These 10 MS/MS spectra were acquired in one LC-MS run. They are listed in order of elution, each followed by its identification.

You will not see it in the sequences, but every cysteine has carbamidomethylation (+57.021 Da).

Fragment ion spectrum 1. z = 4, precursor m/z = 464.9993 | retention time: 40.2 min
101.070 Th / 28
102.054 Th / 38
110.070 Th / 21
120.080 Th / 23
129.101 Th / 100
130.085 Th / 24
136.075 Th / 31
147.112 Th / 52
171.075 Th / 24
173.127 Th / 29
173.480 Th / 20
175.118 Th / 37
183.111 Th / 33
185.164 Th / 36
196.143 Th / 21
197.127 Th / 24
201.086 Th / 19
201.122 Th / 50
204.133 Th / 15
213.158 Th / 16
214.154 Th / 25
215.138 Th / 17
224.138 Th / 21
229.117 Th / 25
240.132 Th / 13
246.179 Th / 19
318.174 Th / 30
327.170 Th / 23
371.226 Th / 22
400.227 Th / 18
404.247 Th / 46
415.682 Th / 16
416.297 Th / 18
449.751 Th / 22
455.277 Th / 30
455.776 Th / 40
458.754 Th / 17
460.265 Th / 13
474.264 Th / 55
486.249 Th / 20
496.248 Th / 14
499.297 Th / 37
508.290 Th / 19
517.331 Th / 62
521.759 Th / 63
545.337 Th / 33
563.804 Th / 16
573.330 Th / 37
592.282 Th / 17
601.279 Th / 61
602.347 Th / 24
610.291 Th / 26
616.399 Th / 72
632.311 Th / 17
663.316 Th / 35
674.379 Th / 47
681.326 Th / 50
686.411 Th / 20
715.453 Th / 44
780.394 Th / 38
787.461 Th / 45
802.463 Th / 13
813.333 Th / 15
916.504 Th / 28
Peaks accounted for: 101.07 (a1) | 102.05 (imm E) | 120.08 (b2-H2O 2+) | 175.12 (y1) | 240.13 (b2-NH3) | 371.23 (int ELK) | 416.30 (y3) | 449.75 (y7-H2O 2+) | 458.75 (y7 2+) | 496.25 (b4-NH3) | 508.29 (y8 2+) | 545.34 (y4) | 563.80 (y9-H2O 2+) | 674.38 (y5) | 787.46 (y6) | 916.50 (y7)
Possible identities:
#1 QKQQEAEVELEELKR	very high, 99%
Calculated monoisotopic mass: 1855.9640 Da
Explained intensity: 21%
Protein match: Caldesmon (H4Q32_021866, A0ABQ8MRS7)
Another precursor seems to contribute: LSHANSAVVLSAVK, 3+, precursor 465.94. Ions: 147.11 (y1) | 201.12 (b2) | 246.18 (y2) | 404.25 (y4) | 517.33 (y5) | 610.29 (b6) | 616.40 (y6) | 681.33 (b7) | 780.39 (b8)

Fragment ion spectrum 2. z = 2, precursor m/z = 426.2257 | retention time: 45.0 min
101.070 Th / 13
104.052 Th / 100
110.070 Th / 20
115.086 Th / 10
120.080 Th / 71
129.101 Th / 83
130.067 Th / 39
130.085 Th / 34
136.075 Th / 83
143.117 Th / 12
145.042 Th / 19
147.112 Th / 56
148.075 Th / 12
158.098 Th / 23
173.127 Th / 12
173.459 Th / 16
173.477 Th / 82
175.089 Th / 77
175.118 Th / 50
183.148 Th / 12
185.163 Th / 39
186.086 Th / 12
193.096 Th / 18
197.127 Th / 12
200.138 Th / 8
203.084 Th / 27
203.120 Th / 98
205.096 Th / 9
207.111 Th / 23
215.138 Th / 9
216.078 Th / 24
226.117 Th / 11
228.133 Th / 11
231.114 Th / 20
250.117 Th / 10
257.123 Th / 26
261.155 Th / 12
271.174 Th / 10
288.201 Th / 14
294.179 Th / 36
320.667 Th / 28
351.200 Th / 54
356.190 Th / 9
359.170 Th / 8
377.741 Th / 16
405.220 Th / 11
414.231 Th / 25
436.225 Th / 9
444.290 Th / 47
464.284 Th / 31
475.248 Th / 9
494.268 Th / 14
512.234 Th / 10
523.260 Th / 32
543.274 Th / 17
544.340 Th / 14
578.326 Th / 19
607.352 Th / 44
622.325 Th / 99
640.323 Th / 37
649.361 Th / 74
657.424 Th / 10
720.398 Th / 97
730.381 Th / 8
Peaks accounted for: 104.05 (imm M) | 120.08 (imm F) | 129.10 (y1-H2O) | 130.09 (y1-NH3) | 147.11 (y1) | 175.09 (a2) | 203.08 (b2) | 257.12 (int AAN) | 294.18 (y2) | 351.20 (y3) | 356.19 (int ANLG) | 464.28 (y4) | 578.33 (y5) | 649.36 (y6) | 720.40 (y7)
Possible identities:
#1 MAANLGFK	very high, 99%
Calculated monoisotopic mass: 850.4371 Da
Explained intensity: 40%
Protein match: Succinyl-CoA synthetase beta chain (ROHU_023556, A0A498MPS1)
Another precursor seems to contribute: IGDKEGALTAFR, 3+, precursor 426.57. Ions: 175.12 (y1) | 414.23 (b4) | 494.27 (y4) | 543.27 (b5) | 607.35 (y5)

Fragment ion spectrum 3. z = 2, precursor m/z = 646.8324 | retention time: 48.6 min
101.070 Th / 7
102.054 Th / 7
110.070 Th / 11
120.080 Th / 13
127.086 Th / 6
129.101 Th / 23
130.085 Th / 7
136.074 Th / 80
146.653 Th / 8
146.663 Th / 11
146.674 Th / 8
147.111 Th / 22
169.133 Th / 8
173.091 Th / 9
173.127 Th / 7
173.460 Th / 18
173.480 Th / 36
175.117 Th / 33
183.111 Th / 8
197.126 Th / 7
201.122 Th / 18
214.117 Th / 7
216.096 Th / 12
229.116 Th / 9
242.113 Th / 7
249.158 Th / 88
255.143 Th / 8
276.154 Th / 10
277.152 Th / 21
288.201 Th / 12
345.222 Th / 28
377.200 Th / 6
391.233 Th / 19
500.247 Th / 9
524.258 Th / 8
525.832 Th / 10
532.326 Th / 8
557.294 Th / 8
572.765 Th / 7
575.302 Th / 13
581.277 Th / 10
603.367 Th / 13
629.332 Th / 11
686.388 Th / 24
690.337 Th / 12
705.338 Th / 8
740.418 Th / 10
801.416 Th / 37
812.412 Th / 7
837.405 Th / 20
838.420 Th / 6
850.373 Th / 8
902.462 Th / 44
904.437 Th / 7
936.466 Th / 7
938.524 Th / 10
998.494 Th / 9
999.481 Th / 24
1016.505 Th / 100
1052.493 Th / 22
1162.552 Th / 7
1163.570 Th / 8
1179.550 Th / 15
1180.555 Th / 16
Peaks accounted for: 136.07 (imm Y) | 175.12 (y1) | 216.10 (int NT) | 249.16 (a2) | 277.15 (b2) | 288.20 (y2) | 345.22 (y3) | 500.25 (y9-NH3 2+) | 581.28 (y10-H2O 2+) | 686.39 (y6) | 801.42 (y7) | 902.46 (y8) | 998.49 (y9-H2O) | 999.48 (y9-NH3) | 1016.51 (y9)
Possible identities:
#1 LYNTDNNIGLR	very high, 99%
Calculated monoisotopic mass: 1291.6521 Da
Explained intensity: 50%

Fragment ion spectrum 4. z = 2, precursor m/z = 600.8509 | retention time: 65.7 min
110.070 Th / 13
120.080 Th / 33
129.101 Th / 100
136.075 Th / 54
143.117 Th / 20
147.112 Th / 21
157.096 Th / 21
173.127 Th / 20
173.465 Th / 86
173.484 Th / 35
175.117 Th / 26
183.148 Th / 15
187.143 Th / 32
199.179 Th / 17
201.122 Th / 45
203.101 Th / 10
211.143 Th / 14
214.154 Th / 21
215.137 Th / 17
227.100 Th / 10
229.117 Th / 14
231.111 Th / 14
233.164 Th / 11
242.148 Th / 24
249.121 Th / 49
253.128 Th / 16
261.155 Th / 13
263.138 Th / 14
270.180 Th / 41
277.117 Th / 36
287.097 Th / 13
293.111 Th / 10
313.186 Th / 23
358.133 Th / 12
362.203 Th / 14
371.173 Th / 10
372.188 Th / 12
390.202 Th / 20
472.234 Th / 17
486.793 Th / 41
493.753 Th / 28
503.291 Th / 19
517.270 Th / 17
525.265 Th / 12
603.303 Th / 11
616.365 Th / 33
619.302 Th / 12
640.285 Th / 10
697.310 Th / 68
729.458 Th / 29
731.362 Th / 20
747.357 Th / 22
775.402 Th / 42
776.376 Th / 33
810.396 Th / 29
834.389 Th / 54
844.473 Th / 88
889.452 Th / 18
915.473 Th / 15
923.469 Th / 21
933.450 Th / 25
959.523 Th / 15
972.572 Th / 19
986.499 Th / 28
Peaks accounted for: 175.12 (y1) | 201.12 (a2) | 229.12 (b2) | 390.20 (y3) | 472.23 (b4) | 486.79 (y8 2+) | 503.29 (y4) | 616.37 (y5) | 729.46 (y6) | 844.47 (y7) | 972.57 (y8)
Possible identities:
#1 DIKDIILSQR	very high, 99%
Calculated monoisotopic mass: 1199.6874 Da
Explained intensity: 21%
Another precursor seems to contribute: EFLIGDYTNK, 2+, precursor 600.30. Ions: 147.11 (y1) | 261.16 (y2) | 277.12 (b2) | 362.20 (y3) | 525.27 (y4) | 640.29 (y5) | 697.31 (y6) | 810.40 (y7)

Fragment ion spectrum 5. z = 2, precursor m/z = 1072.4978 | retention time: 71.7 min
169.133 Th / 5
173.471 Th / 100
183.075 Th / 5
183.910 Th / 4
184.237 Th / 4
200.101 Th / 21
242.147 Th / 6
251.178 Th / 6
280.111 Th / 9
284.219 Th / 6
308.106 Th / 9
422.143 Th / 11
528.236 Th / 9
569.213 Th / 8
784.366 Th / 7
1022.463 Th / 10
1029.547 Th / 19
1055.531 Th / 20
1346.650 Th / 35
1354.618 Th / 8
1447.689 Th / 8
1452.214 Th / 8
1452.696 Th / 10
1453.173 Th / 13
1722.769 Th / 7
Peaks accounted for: 280.11 (a2) | 308.11 (b2) | 422.14 (b3) | 569.21 (b4) | 1022.46 (y9) | 1346.65 (y12) | 1447.69 (y13)
Possible identities:
#1 CFNFQTPQVEAESVQTMK	high, 90%
Calculated monoisotopic mass: 2142.9714 Da
Explained intensity: 26%

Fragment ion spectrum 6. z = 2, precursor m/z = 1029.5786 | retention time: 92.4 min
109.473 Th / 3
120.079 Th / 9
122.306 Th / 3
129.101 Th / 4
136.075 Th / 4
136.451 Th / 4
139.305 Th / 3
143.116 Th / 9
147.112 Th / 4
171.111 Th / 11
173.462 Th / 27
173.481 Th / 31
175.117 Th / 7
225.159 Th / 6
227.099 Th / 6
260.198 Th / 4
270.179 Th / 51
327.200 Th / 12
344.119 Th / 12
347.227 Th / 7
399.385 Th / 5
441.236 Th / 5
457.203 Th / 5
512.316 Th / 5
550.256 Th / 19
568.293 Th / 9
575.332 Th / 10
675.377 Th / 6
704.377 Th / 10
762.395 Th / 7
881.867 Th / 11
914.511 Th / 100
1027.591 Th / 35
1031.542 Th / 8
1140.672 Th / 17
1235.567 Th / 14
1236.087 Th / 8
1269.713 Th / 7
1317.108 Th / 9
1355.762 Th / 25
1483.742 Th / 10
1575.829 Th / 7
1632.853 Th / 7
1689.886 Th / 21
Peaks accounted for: 129.10 (y1-H2O) | 136.08 (imm Y) | 143.12 (a2) | 147.11 (y1) | 171.11 (b2) | 260.20 (y2) | 270.18 (b3) | 347.23 (y3) | 568.29 (int PLEEV) | 575.33 (y5) | 704.38 (y6) | 914.51 (y8) | 1027.59 (y9) | 1031.54 (b11) | 1140.67 (y10) | 1355.76 (y12) | 1575.83 (y14) | 1632.85 (y15) | 1689.89 (y16)
Possible identities:
#1 GIVVGGGYSQIIPLEEVSLK	very high, 99%
Calculated monoisotopic mass: 2057.1409 Da
Explained intensity: 59%

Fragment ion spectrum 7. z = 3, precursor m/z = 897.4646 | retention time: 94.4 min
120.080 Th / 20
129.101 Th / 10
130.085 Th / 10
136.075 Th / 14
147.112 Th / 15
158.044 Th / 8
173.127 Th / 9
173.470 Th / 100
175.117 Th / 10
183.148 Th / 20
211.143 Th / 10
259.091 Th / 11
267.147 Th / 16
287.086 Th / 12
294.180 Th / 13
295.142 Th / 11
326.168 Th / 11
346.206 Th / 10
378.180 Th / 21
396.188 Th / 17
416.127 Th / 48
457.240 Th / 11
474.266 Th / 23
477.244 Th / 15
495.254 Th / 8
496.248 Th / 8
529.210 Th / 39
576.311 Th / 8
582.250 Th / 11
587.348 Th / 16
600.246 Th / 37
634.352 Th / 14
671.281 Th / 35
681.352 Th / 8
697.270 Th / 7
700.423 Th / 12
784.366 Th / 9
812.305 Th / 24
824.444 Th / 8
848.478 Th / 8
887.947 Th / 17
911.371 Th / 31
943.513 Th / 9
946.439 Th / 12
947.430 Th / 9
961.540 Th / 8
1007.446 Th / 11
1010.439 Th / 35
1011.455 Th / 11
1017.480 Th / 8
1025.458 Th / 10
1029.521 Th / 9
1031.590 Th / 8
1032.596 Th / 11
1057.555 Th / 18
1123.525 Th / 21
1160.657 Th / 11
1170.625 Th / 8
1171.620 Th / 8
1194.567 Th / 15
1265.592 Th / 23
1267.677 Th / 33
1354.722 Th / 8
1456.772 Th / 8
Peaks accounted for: 120.08 (imm F) | 129.10 (y1-H2O) | 130.09 (y1-NH3) | 147.11 (y1) | 267.15 (a2) | 294.18 (y5 2+) | 295.14 (b2) | 326.17 (int PLD) | 346.21 (y3) | 378.18 (b3-H2O) | 396.19 (b3) | 457.24 (y4-NH3) | 474.27 (y4) | 477.24 (b4-H2O) | 495.25 (b4) | 576.31 (b5-H2O) | 587.35 (y5) | 634.35 (y11 2+) | 681.35 (int PLDNQL) | 700.42 (y6) | 824.44 (y15-H2O 2+) | 1007.45 (b10-H2O) | 1025.46 (b10) | 1057.56 (y9) | 1170.63 (y10) | 1171.62 (y10 M+1) | 1267.68 (y11) | 1354.72 (y12)
Possible identities:
#1 FFTVVDDGGSPLTSPLDNQLIQAQK	very high, 98%
Calculated monoisotopic mass: 2689.3599 Da
Explained intensity: 36%
Protein match: Fatty-acid amide hydrolase 2-B (H4Q32_001724, A0ABQ8MIT5)

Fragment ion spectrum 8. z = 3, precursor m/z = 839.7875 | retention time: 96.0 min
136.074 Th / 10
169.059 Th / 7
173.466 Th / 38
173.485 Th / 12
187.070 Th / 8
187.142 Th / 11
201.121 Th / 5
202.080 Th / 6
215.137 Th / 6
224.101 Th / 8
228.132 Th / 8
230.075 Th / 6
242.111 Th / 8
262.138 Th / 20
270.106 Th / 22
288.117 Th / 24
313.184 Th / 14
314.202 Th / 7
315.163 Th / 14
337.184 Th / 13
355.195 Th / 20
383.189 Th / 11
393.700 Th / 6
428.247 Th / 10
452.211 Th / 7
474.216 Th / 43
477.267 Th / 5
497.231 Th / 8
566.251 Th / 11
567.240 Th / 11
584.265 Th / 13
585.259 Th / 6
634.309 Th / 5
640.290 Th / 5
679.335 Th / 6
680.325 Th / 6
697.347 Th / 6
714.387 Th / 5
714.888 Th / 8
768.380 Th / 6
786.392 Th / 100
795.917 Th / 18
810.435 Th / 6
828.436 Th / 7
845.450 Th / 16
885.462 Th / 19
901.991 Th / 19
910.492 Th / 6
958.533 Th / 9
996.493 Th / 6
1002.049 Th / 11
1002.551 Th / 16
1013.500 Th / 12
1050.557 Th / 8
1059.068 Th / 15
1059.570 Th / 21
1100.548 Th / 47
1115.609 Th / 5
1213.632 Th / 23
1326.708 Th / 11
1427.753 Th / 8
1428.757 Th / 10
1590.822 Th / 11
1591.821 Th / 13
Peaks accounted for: 136.07 (imm Y) | 169.06 (b2-H2O) | 187.07 (b2) | 187.14 (int TL-CO) | 201.12 (int SL) | 202.08 (int NS) | 215.14 (int TL) | 228.13 (int LN) | 262.14 (y2) | 270.11 (b3-H2O) | 288.12 (b3) | 313.18 (int PSK) | 314.20 (int SLL) | 315.16 (int LNS) | 383.19 (b4-H2O) | 393.70 (y7 2+) | 428.25 (int LNSL) | 474.22 (y4) | 477.27 (int LVYT) | 497.23 (b5-H2O) | 584.27 (b6-H2O) | 640.29 (int PSKPDD) | 697.35 (b7-H2O) | 714.39 (y13 2+) | 714.89 (y13 2+ M+1) | 768.38 (y7-H2O) | 786.39 (y7) | 795.92 (y14 2+) | 810.44 (b8-H2O) | 828.44 (b8) | 845.45 (y15 2+) | 885.46 (y8) | 901.99 (y16 2+) | 958.53 (y17 2+) | 996.49 (y9-NH3) | 1002.05 (y18 2+) | 1002.55 (y18 2+ M+1) | 1050.56 (y19-NH3 2+) | 1059.07 (y19 2+) | 1059.57 (y19 2+ M+1) | 1100.55 (y10) | 1115.61 (y20 2+) | 1213.63 (y11) | 1326.71 (y12) | 1427.75 (y13) | 1428.76 (y13 M+1) | 1590.82 (y14) | 1591.82 (y14 M+1)
Possible identities:
#1 EGTLNSLLVYTLLSQVPSKPDDK	very high, 99%
Calculated monoisotopic mass: 2516.3374 Da
Explained intensity: 80%
Protein match: Cadherin-17-like protein (ROHU_005002, A0A498NEK9)

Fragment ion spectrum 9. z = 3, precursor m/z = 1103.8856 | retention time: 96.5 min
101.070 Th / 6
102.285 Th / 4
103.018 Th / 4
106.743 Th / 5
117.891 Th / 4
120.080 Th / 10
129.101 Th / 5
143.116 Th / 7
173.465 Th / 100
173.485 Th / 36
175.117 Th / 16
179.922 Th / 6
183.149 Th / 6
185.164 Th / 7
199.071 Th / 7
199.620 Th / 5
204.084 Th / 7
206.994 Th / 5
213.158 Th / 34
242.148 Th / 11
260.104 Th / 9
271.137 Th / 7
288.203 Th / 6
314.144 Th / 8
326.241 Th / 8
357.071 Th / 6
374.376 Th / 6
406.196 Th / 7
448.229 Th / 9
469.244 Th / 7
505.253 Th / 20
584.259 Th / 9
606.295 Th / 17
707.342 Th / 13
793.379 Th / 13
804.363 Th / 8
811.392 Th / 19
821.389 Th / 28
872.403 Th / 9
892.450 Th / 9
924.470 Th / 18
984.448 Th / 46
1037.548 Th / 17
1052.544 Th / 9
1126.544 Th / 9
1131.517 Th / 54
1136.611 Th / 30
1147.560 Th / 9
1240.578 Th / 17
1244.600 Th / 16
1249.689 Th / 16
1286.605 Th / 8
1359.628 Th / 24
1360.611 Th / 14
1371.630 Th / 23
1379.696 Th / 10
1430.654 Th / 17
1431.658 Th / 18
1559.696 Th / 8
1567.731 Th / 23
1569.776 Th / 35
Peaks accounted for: 101.07 (imm Q) | 120.08 (imm F) | 175.12 (y1) | 185.16 (a2) | 213.16 (b2) | 242.15 (int IQ) | 288.20 (y2) | 326.24 (b3) | 448.23 (y3) | 505.25 (y4) | 606.30 (y5) | 707.34 (y6) | 804.36 (y7-NH3) | 821.39 (y7) | 984.45 (y8) | 1037.55 (b12) | 1131.52 (y9) | 1136.61 (b13) | 1244.60 (y10) | 1249.69 (b14) | 1359.63 (y11) | 1430.65 (y12) | 1431.66 (y12 M+1) | 1559.70 (y13)
Possible identities:
#1 VLLPLSGGGDAGVIQQSASEADIFYNTTGCLR	very high, 99%
Calculated monoisotopic mass: 3308.6347 Da
Explained intensity: 47%

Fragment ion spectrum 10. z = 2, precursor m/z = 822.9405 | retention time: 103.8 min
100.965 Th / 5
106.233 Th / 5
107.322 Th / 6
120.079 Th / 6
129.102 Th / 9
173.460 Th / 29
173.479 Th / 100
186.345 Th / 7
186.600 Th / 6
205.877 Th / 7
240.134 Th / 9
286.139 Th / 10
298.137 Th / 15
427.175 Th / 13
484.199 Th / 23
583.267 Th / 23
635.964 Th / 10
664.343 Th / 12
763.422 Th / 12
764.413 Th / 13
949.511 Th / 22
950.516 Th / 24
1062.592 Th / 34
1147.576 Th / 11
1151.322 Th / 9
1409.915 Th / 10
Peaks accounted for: 129.10 (y1-H2O) | 286.14 (int VEG) | 298.14 (b3) | 427.18 (b4) | 484.20 (b5) | 583.27 (b6) | 664.34 (y6) | 949.51 (y9) | 950.52 (y9 M+1) | 1062.59 (y10)
Possible identities:
#1 (pyro)-QSVEGVLSVVSSLTEK	high, 90%
Calculated monoisotopic mass: 1643.8618 Da
Explained intensity: 43%

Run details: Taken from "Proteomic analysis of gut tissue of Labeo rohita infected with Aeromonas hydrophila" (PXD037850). Source organism: Labeo rohita. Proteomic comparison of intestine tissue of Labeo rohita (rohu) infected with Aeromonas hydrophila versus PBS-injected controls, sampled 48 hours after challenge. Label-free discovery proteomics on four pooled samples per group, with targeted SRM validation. Experimental condition: material: intestine tissue; treatment: vehicle (PBS injection); time: 48 hours post infection. Protease for the digest: trypsin. Precursors were fragmented using HCD; instrument: Orbitrap Fusion.